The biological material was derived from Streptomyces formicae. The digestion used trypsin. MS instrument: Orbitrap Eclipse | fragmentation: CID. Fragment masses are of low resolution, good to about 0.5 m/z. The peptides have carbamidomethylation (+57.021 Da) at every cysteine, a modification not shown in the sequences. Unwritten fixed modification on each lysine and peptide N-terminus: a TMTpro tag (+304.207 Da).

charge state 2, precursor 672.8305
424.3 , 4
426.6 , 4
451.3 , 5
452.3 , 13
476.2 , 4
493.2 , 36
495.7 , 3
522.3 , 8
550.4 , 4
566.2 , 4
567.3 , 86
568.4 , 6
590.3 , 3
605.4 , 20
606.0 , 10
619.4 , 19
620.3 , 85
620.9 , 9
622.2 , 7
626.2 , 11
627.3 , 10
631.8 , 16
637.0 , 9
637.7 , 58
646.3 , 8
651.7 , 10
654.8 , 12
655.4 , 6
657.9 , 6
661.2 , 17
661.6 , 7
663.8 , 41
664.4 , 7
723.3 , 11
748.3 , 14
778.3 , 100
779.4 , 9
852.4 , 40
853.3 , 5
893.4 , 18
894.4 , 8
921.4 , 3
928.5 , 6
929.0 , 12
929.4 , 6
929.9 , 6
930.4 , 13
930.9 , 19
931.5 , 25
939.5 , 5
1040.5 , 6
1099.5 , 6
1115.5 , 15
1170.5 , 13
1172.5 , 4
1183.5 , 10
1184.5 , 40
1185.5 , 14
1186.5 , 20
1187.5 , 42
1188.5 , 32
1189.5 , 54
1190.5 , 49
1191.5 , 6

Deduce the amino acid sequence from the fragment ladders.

The precursor has m/z 672.8305 and charge 2+, which gives a neutral mass of 1343.646 Da.

y ladder, starting at 19.018 for water plus a proton, read from the C-terminus:
y? 493.2: +474.2 = a gap of unknown composition
y? 622.2: +129.0 = E
y? 778.3: +156.1 = a gap that fits R, or G + V (order open)
y? 893.4: +115.1 = D
Subtract the last y ion from the whole peptide (MH+): 451.3 = F with the terminal +304.21

b ions: N-terminus first, starting mass one proton (1.007):
b1 452.3: +451.3 = F with the terminal +304.21
b2 567.3: +115.0 = D
b? 723.3: +156.0 = a gap that fits R, or G + V (order open)
b? 852.4: +129.1 = E
b? 939.5: +87.1 = S
b? 1099.5: +160.0 = C(+57.02)
b? 1170.5: +71.0 = A
Last b ion to whole peptide (MH+, less water): 156.1 = R

Putting the steps together: FD[gap 156.0]ESCAR. This is not a full sequence.

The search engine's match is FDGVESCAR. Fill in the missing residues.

156.0 Da is GV, whose residues add up to 156.090.
Total: 1343.646 Da calculated, 1343.646 Da from the precursor.

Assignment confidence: 0.99
Annotation: 424.3 a1; 452.3 b1; 476.2 y4-NH3; 493.2 y4; 567.3 b2; 568.4 b2 iso1; 622.2 y5; 663.8 prec-H2O²⁺; 723.3 b4; 778.3 y7; 779.4 y7 iso1; 852.4 b5; 853.3 b5 iso1; 893.4 y8; 894.4 y8 iso1; 921.4 b6-H2O; 939.5 b6; 1099.5 b7; 1170.5 b8